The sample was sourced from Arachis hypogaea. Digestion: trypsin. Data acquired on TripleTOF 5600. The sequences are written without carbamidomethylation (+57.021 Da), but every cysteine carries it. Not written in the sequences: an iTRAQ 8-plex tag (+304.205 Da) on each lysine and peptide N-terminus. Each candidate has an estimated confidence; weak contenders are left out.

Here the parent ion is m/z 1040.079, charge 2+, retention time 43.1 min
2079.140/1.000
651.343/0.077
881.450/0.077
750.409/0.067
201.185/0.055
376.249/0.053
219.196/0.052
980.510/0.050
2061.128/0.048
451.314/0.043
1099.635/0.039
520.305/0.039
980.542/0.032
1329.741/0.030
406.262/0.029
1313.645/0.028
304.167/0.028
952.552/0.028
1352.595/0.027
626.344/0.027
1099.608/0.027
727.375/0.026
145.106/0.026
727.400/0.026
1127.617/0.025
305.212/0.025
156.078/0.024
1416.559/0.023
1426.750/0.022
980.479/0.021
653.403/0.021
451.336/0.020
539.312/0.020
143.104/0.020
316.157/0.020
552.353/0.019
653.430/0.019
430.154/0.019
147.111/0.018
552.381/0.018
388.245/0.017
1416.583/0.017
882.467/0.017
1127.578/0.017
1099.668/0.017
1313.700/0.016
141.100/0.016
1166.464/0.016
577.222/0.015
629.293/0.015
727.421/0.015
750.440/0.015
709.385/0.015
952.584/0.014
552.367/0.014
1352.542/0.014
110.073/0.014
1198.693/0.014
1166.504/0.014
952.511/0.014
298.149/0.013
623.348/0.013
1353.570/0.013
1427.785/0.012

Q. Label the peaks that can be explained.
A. {"y1 +K": 451.314, "y2 +T": 552.367, "y3 +T": 653.403, "y6 +GEI": 952.552, "y7 +F": 1099.635, "y8 +V": 1198.693, "y9 +M": 1329.741, "b1 +T": 406.262, "b2 +N": 520.305, "b3 +M": 651.343, "b4 +V": 750.409, "b5 +M": 881.450, "b6 +V": 980.510, "b7 +F": 1127.578, "b9 +GE": 1313.645, "b10 +I": 1426.750, "a3": 623.348, "precursor": 2079.140, "VFG internal": 304.167, "whole tag": 305.212}

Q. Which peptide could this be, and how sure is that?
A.
* TNMVMVFGEITTK (confidence 99%)